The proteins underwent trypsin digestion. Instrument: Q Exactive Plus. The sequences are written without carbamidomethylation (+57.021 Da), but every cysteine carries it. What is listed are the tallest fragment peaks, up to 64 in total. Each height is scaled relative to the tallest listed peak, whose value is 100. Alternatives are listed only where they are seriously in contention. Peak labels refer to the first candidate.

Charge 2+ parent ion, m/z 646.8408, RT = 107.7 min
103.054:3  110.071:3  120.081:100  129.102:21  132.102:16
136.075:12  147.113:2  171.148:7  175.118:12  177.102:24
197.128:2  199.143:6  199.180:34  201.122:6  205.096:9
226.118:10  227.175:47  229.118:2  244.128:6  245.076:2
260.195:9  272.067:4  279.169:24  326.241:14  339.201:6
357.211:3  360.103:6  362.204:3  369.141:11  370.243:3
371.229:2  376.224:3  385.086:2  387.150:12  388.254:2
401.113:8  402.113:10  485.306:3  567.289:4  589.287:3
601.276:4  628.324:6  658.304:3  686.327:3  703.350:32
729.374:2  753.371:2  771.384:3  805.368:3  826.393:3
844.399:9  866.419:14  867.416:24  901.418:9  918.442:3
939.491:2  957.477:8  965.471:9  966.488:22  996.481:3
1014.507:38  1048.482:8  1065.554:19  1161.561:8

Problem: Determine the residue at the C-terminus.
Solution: Leucine or isoleucine, symbol L/I.

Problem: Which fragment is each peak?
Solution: {"y(1) +L": 132.10, "y(2) +F": 279.17, "b(2) +DK": 244.13, "b(3) +L": 357.21, "b(4) +K": 485.31, "b(6) +DE": 729.37, "b(7) +D": 844.40, "b(8) +L": 957.48, "b(9) +G": 1014.51, "b(2)-18": 226.12, "b(3)-18": 339.20, "b(7)-18": 826.39, "int DED": 360.10, "Imm-F": 120.08}

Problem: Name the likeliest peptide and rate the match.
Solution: DKLKDEDLGFL [0.99]

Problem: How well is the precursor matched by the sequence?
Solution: Using the theoretical m/z of 646.8403, one obtains an error of +0.8 ppm.

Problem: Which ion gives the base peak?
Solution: The ion Imm-F accounts for m/z 120.081: the immonium ion of phenylalanine.

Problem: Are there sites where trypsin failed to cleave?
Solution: 2 (after K2 and K4).